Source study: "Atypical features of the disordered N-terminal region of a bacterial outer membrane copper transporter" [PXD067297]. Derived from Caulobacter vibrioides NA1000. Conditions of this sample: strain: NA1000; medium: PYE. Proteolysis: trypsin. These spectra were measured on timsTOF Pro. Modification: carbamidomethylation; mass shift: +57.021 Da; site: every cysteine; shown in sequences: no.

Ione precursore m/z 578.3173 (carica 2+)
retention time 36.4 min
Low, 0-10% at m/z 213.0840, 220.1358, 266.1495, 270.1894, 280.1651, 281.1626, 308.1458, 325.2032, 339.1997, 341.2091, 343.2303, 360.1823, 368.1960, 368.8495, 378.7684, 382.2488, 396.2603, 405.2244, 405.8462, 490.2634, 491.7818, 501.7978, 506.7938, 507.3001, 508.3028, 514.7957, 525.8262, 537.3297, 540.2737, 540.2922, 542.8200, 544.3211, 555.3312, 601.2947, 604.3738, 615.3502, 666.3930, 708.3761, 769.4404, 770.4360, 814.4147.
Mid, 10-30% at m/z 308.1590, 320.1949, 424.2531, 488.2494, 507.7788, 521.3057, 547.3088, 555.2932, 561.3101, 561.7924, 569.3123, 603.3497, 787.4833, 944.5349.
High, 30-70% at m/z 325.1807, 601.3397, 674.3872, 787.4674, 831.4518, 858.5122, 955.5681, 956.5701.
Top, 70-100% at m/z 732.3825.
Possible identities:
1. NPLVMLGNAAR | secure, 99%
Chemical formula: C49H86N16O14S
Intensity explained: 39%
Bonds covered: 6 of 10
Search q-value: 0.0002
Protein: Glycosyltransferase (CCNA_01104, A0A0H3C8N1)
Protein positions: 69-79
Species: Caulobacter vibrioides
Residues the ladder does not order: G7-R11
Explained peaks: 488.2494 y5, 601.3397 y6, 732.3825 y7, 831.4518 y8, 944.5349 y9, 521.3057 y10(2+), 325.1807 b3, 424.2531 b4, 555.2932 b5, 814.4147 y8-NH3, 308.1590 b3-NH3, 708.3761 b7-NH3, 396.2603 a4, 569.3123 precursor-H2O(2+)